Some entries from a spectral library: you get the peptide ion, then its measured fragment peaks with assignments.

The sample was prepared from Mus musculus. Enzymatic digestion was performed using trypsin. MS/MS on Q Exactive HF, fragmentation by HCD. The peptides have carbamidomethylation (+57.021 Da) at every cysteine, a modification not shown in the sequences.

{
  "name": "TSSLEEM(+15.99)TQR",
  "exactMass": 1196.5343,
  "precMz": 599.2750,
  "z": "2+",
  "data": [[101.072, 38, "imm. Q"], [110.072, 73], [116.071, 19], [126.055, 23], [129.103, 75], [136.076, 20], [138.055, 20], [143.082, 26], [143.118, 30], [161.092, 73, "a2+"], [171.077, 27, "b2-H2O+"], [173.129, 53], [175.119, 73, "y1+"], [189.087, 63, "b2+"], [201.124, 32], [204.088, 18], [228.135, 44], [240.098, 30], [242.150, 23], [258.109, 67, "b3-H2O+"], [276.119, 20, "b3+"], [341.219, 46], [429.689, 42], [437.212, 19], [451.210, 21], [551.261, 27, "y4+"], [567.314, 22], [616.306, 30, "y5-CH4SO+"], [680.304, 66, "y5+"], [721.312, 24], [745.348, 57, "y6-CH4SO+"], [809.347, 100, "y6+"], [853.456, 18], [858.358, 33], [892.477, 21], [904.458, 18], [922.432, 35, "y7+"], [945.465, 37, "y8-CH4SO+"], [1009.465, 53, "y8+"], [1067.521, 28]]
}
Probability: 99%

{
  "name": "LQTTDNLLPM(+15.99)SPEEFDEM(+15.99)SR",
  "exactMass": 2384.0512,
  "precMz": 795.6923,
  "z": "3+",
  "data": [[101.071, 20, "imm. Q"], [110.072, 23], [120.081, 50, "imm. F"], [129.102, 54], [136.076, 31], [147.113, 20], [175.119, 35, "y1+"], [181.097, 20], [201.124, 21], [233.165, 42], [242.150, 37, "b2+"], [245.096, 96], [261.160, 18], [284.197, 29], [332.127, 65, "PM(+15.99)S internal"], [341.219, 37, "NLL internal"], [538.229, 23, "y4+"], [545.258, 18], [578.235, 32, "y9++"], [628.343, 18], [653.255, 18, "y5+"], [656.286, 18, "b6-NH3+"], [665.338, 28], [681.351, 27], [711.796, 48, "y12-CH4SO++"], [743.795, 100, "y12++"], [769.379, 21, "b7-NH3+"], [786.405, 33, "b7+"], [800.325, 29, "y6+"], [882.468, 22], [883.488, 18], [929.366, 23, "y7+"], [998.513, 21], [1062.481, 55], [1091.463, 27, "y9-CH4SO+"], [1136.616, 18], [1155.463, 50, "y9+"], [1161.552, 21], [1242.494, 30, "y10+"], [1329.673, 21]]
}
Probability: 99%

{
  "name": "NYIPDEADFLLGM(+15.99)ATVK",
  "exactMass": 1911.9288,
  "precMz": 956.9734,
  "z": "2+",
  "data": [[110.072, 10], [120.081, 9, "imm. F"], [129.102, 9, "y1-H2O+"], [136.076, 15, "imm. Y"], [147.113, 9, "y1+"], [175.119, 8], [195.088, 18], [213.087, 11, "PD internal"], [226.119, 13], [233.092, 6], [250.119, 100, "a2+"], [278.114, 96, "b2+"], [342.130, 12, "PDE internal"], [358.151, 18], [373.188, 12, "b3-H2O+"], [374.170, 8, "b3-NH3+"], [391.198, 77, "b3+"], [413.167, 9, "PDEA internal"], [459.199, 8], [528.194, 13, "PDEAD internal"], [558.326, 9, "y6-CH4SO+"], [570.231, 6], [588.242, 10], [622.324, 22, "y6+"], [645.262, 6], [671.409, 7, "y7-CH4SO+"], [716.300, 16], [735.408, 13, "y7+"], [761.877, 11, "y14++"], [788.346, 7], [817.347, 7], [827.332, 9], [845.343, 36], [848.492, 9, "y8+"], [930.432, 13], [940.417, 13], [995.562, 8, "y9+"], [1110.589, 6, "y10+"], [1458.750, 29, "y14-CH4SO+"], [1522.748, 33, "y14+"]]
}
Probability: 99%

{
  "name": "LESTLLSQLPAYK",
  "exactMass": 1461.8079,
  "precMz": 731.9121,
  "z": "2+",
  "data": [[101.072, 21, "imm. Q"], [110.072, 27], [120.081, 48], [129.103, 34, "y1-H2O+"], [130.087, 16, "y1-NH3+"], [136.076, 36, "imm. Y"], [143.118, 15], [147.113, 31, "y1+"], [157.134, 17], [171.113, 28], [175.119, 43], [185.129, 21], [201.124, 49], [215.140, 60, "a2+"], [229.119, 54], [242.150, 35], [243.134, 53, "b2+"], [244.166, 24], [273.135, 16], [284.161, 18], [300.156, 24], [301.130, 14], [310.177, 14, "y2+"], [312.178, 20], [369.178, 16], [413.203, 22, "b4-H2O+"], [425.263, 20], [478.267, 100, "y4+"], [591.351, 17, "y5+"], [666.407, 30], [740.358, 21], [765.474, 44], [806.442, 54, "y7+"], [878.559, 35], [919.527, 46, "y8+"], [1006.618, 31], [1032.610, 15, "y9+"], [1077.655, 20], [1164.691, 22], [1220.691, 22, "y11+"]]
}
Probability: 99%